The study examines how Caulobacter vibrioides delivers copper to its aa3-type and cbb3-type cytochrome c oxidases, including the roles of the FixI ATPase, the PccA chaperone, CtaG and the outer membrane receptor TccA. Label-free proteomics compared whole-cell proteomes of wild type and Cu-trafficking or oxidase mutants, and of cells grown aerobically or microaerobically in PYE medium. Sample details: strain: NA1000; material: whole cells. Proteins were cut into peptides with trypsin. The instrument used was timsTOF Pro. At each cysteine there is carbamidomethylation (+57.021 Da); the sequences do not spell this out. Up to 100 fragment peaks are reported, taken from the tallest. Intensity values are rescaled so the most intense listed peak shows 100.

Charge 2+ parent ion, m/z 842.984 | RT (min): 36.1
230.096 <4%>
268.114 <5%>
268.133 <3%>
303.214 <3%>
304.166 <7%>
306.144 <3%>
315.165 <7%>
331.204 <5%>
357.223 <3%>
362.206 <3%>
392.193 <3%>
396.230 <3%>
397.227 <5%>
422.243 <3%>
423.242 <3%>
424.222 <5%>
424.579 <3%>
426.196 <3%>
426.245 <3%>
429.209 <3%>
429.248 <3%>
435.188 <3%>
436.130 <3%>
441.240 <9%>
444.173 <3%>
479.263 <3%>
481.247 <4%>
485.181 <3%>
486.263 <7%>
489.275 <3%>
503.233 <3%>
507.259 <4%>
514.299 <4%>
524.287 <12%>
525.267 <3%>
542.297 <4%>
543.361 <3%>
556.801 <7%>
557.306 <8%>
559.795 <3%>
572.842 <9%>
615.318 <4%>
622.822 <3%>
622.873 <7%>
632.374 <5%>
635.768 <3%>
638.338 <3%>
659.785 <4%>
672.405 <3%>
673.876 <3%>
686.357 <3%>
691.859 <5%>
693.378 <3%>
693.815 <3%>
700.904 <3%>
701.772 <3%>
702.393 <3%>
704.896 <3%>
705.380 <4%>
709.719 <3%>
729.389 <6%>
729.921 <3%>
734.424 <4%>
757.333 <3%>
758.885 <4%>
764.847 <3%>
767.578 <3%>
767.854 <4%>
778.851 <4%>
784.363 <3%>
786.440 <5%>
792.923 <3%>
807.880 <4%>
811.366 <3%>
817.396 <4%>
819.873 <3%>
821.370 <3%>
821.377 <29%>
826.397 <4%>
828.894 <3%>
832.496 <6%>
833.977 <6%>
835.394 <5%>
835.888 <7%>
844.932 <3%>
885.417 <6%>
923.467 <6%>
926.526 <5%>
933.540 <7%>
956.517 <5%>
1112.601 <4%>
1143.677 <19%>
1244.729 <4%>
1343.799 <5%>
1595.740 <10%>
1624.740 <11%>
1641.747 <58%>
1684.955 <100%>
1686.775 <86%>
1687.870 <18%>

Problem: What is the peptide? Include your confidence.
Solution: LNGGVTPLTLSSELKR 99%

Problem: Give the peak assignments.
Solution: b3-17 268.133, y2 303.214, b5-18 423.242, b5-17 424.222, b5 441.240, a6 514.299, b6-18 524.287, b6-17 525.267, b6 542.297, y11^2 622.873, y5 632.374, y12^2 672.405, y13^2 700.904, b8-18 734.424, y15^2 786.440, y7 832.496, precursor-18^2 833.977, y8 933.540, y10 1143.677, y11 1244.729, y12 1343.799, precursor 1684.955

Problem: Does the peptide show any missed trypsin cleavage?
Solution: After K15; 1 in total.

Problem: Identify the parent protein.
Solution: Soluble lytic murein transglycosylase SdpA (sdpA, A0A0H3C7P1), residues 665 to 680.

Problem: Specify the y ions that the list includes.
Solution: y2, y5, y7, y8, y10, y11, y12, y13 and y15.